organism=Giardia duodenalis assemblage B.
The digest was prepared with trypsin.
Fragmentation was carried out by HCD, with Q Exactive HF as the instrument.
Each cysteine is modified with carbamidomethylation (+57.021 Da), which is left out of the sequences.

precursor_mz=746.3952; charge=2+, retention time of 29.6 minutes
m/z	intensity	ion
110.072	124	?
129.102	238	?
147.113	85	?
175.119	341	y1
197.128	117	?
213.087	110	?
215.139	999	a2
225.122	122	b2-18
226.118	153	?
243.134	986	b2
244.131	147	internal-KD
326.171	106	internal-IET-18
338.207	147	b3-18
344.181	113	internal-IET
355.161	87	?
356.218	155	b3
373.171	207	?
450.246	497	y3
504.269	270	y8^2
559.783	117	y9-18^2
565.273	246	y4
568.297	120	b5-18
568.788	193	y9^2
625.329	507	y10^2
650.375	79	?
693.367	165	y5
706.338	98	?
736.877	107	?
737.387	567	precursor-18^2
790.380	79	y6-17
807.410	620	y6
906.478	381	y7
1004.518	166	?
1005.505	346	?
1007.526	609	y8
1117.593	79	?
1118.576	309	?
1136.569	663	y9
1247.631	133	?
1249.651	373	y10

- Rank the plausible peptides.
  EIIETVNKDFQR
Estimated probability: 99%